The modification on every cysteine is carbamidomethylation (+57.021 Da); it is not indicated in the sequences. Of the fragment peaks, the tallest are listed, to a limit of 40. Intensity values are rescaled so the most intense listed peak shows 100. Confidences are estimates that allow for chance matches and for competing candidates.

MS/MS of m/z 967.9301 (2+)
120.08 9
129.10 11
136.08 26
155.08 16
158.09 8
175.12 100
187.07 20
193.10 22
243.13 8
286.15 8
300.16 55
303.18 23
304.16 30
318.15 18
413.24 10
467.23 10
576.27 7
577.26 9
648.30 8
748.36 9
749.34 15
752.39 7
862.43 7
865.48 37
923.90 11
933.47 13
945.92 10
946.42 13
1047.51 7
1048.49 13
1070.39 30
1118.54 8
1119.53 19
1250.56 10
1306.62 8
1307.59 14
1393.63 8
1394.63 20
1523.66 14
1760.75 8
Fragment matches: {"136.08": "immonium Y", "155.08": "internal PG", "158.09": "y1-NH3", "175.12": "y1", "193.10": "a2", "286.15": "y2-H2O", "304.16": "y2", "318.15": "b3", "467.23": "y3", "752.39": "y6", "865.48": "y7", "1070.39": "b9", "1760.75": "b15"}
Sequence: GYPGYMYTDLATIYER and a sodium ion in place of a proton (+21.982 Da), position not fixed by the fragments
Match probability: 0.40
Measured neutral mass: 1933.846 Da

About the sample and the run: The digest was prepared with trypsin. Measured on Q Exactive.